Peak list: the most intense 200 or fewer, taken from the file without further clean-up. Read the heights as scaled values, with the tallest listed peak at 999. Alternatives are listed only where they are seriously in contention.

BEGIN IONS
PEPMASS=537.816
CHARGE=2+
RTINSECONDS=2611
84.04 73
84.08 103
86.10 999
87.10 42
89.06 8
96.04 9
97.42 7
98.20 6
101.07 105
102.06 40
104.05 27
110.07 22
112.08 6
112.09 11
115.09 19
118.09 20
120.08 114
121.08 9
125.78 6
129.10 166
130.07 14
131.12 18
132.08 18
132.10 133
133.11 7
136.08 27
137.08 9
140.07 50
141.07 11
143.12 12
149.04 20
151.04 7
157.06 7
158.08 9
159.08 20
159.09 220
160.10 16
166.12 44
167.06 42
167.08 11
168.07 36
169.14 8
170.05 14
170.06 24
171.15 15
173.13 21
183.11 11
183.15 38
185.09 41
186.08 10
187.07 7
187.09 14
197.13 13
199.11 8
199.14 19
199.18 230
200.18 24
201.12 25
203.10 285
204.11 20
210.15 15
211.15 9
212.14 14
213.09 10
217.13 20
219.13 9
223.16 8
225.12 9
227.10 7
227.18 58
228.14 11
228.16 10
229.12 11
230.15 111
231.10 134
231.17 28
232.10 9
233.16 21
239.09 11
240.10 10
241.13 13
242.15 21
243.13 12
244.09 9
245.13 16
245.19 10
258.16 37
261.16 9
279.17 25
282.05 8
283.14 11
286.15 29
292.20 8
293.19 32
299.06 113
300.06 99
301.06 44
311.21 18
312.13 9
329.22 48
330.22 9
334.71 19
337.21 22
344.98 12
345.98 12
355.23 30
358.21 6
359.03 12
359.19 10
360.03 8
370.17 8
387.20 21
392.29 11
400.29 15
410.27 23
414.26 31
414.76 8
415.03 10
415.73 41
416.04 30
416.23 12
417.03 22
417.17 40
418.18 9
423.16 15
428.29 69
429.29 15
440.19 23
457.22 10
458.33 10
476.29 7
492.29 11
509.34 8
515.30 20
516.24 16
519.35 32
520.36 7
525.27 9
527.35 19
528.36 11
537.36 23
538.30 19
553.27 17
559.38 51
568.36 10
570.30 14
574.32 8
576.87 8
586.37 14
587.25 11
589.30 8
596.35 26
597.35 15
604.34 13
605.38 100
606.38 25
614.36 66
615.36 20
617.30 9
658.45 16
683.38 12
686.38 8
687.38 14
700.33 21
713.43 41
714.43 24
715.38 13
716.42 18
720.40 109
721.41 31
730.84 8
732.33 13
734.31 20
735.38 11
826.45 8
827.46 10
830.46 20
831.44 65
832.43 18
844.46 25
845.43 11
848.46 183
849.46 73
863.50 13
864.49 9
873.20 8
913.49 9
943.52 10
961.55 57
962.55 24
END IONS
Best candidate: ILQDGRIFI 0.90
Mods: none | Chemical formula: C50H83N13O13 | Intensity explained: 41% | Backbone bonds with an ion: 7 of 8
Peak annotations: y1 at 132.10, y2 at 279.17, y5 at 605.38, y6 at 720.40, y7 at 848.46, y8 at 961.55, b2 at 227.18, b6 at 683.38, y2-H2O at 261.16, y7-H2O at 830.46, y7-NH3 at 831.44, y7-H2O^2+ at 415.73, a2 at 199.18, int(LQ) at 242.15, int(QD) at 244.09, int(QDGR) at 457.22, immonium Q-NH3 at 84.04, immonium L/I at 86.10, immonium Q at 101.07, immonium R-NH3 at 112.09, immonium F at 120.08, immonium L/I isotope at 87.10, immonium F isotope at 121.08, y1 isotope at 133.11, a2 isotope at 200.18, y7-H2O^2+ isotope at 416.23, y5 isotope at 606.38, y6 isotope at 721.41, y7-NH3 isotope at 832.43, y7 isotope at 849.46, y8 isotope at 962.55
Likely interfering peptide: TEWVTKVVL/2 at m/z 537.81, with b2 at 231.10, y2 at 231.17, b3 at 417.17, y4 at 458.33, b4 at 516.24, y5 at 559.38, b5 at 617.30, y6 at 658.45, b7 at 844.46, b8 at 943.52

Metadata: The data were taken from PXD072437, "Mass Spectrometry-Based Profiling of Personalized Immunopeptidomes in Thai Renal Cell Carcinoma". Sample source (organism): Homo sapiens. Sample details: material: kidney tumour tissue; clinical group: renal cell carcinoma; extract: HLA class I immunopeptides (W6/32 immunoprecipitation); fraction: 6. Data were acquired on peptides that had not been treated with a protease. Note that the instrument was Q Exactive HF.